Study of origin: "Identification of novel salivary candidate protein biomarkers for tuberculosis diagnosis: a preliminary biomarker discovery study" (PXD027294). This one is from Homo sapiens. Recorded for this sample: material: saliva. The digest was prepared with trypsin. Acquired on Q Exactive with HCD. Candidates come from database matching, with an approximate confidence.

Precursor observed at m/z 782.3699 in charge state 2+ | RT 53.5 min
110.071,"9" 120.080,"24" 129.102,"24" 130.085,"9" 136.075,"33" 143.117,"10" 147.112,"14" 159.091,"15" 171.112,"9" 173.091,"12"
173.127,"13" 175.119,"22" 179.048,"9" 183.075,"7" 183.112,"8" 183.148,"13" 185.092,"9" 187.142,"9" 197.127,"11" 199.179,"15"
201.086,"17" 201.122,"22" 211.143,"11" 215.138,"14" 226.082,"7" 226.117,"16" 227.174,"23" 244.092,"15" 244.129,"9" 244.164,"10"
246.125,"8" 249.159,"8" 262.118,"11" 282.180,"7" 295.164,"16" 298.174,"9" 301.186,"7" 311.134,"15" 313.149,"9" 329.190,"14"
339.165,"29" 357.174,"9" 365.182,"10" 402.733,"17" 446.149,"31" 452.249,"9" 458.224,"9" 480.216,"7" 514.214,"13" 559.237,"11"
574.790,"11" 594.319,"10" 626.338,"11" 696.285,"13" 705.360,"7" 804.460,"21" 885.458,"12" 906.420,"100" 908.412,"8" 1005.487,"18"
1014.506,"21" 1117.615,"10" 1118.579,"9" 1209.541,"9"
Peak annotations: 129.102 (y1-H2O); 130.085 (y1-NH3); 147.112 (y1); 298.174 (int(PLS)); 339.165 (int(NEL-H2O)); 357.174 (int(NEL)); 365.182 (y3); 446.149 (b4); 480.216 (y4); 559.237 (b5); 696.285 (y6); 906.420 (y8); 1005.487 (y9); 1118.579 (y10)
Putative IDs:
1. DSNELVPLSEDSMK: 90%
Mods: none | Formula: C64H106N16O27S | Calculated monoisotopic mass: 1562.7134 Da | Mass error: +7.6 ppm | Matched intensity: 32% | Bonds covered: 7 of 13 | From protein: Neutrophil cytosol factor 2 (NCF2, P19878) | Location: 398-411 | Species: Homo sapiens | Order not fixed by the main ion series: D1-E4, P7-L8, S9-E10, S12-M13